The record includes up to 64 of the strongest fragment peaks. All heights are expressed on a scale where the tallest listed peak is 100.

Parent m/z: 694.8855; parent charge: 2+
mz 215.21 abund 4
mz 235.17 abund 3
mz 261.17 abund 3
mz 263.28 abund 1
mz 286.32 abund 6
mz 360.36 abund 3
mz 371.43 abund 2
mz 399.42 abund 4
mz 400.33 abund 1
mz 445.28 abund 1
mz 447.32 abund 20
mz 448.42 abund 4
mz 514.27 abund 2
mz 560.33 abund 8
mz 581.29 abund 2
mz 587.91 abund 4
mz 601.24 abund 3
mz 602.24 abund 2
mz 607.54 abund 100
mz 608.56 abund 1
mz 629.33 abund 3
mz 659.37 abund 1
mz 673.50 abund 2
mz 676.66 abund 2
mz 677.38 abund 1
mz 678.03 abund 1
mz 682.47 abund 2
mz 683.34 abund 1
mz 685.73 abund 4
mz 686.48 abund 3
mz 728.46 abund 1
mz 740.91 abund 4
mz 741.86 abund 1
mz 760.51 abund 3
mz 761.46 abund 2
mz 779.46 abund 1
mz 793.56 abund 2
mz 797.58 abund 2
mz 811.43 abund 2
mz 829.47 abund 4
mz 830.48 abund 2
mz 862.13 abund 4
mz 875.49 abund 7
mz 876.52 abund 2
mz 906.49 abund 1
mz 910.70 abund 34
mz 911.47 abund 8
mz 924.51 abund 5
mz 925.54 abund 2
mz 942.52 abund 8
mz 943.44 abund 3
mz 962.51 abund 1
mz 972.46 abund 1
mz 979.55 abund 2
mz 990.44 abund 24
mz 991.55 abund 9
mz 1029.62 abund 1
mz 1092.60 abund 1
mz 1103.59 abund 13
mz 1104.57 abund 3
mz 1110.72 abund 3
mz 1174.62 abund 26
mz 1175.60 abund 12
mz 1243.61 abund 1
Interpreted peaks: b2 at 215.21, y2 at 261.17, b3 at 286.32, y3 at 360.36, b4 at 399.42, b4 13C at 400.33, y4 at 447.32, y4 13C at 448.42, b5 at 514.27, y5 at 560.33, y11++ at 587.91, a6 at 601.24, b6 at 629.33, y6 at 673.50, y7 at 760.51, y7 13C at 761.46, b8 at 829.47, b8 13C at 830.48, y8 at 875.49, y8 13C at 876.52, b9-H2O at 924.51, b9 at 942.52, b9 13C at 943.44, y9 at 990.44, y9 13C at 991.55, y10 at 1103.59, y10 13C at 1104.57, b11-H2O at 1110.72, y11 at 1174.62, y11 13C at 1175.60
Shortlist:
1. TLAIDDSILSVNK (prob. 99%)
Modified residues: none
Molecular formula: C60H105N15O22
Monoisotopic mass: 1387.7559 Da
Mass error: +0.4 ppm
Cleavages seen: 10 of 12
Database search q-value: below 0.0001
Observed mass: 1387.756 Da
Stretches of unproven order: T1-L2, N12-K13

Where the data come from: The study covers Bathymodiolus thermophilus and Bathymodiolus azoricus. Conditions of this sample: material: gill tissue. Peptides were produced with trypsin as the protease. Fragments were measured at unit resolution, so match them within 0.5 m/z.